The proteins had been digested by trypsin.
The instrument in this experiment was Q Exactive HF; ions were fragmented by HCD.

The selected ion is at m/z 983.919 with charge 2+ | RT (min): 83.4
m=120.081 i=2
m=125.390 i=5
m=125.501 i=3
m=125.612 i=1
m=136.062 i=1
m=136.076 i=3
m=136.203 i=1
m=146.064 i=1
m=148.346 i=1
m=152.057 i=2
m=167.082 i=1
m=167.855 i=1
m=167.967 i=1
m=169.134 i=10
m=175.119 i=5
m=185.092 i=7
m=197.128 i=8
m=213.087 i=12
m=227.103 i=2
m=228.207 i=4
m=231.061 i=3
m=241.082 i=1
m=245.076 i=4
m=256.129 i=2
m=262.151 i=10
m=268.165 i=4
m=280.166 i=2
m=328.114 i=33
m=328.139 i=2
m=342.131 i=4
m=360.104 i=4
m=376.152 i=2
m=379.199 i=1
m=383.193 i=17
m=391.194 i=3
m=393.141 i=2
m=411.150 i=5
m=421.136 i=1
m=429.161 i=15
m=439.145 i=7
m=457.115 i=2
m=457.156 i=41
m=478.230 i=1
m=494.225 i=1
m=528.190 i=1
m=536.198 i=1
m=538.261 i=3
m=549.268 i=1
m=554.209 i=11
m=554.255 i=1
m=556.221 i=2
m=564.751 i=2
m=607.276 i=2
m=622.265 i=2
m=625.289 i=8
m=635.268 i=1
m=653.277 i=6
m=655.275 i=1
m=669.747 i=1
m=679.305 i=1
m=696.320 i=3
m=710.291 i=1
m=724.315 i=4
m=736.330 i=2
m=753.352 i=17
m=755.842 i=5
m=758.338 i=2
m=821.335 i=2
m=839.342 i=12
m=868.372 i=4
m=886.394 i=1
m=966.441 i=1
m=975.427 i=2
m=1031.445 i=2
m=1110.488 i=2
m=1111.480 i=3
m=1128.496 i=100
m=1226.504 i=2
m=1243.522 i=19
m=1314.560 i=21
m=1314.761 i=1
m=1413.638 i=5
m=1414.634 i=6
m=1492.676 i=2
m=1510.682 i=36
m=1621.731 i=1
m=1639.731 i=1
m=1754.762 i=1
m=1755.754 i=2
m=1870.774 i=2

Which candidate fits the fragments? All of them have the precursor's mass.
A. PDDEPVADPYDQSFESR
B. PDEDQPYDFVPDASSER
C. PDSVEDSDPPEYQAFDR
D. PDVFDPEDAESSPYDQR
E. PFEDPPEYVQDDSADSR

A, that is, PDDEPVADPYDQSFESR. Matches among the b and y ions: 25 for A, 10 for B, 3 for C, 3 for D and 3 for E.

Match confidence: high
Annotation: immonium F 120.081; immonium Y 136.076; internal-PV-CO 169.134; y(1)+ 175.119; a(2)+ 185.092; internal-PV 197.128; b(2)+ 213.087; internal-EP 227.103; internal-DD 231.061; internal-DE 245.076; y(2)+ 262.151; internal-PVA 268.165; b(3)+ 328.114; internal-DEP 342.131; internal-DDE 360.104; internal-DPY 376.152; internal-PVAD 383.193; y(3)+ 391.194; a(4)+ 429.161; b(4)-H2O+ 439.145; b(4)+ 457.156; b(5)-H2O+ 536.198; y(4)+ 538.261; b(5)+ 554.209; y(9)++ 564.751; y(10)++ 622.265; y(5)+ 625.289; b(6)-H2O+ 635.268; b(6)+ 653.277; a(7)+ 696.320; b(7)+ 724.315; y(6)-NH3+ 736.330; y(6)+ 753.352; y(13)++ 755.842; b(8)-H2O+ 821.335; b(8)+ 839.342; y(7)+ 868.372; y(8)+ 1031.445; y(9)-H2O+ 1110.488; y(9)+ 1128.496; y(10)-NH3+ 1226.504; y(10)+ 1243.522; y(11)+ 1314.560; y(12)+ 1413.638; y(12)+ M+1 1414.634; y(13)-H2O+ 1492.676; y(13)+ 1510.682; y(14)+ 1639.731; y(15)+ 1754.762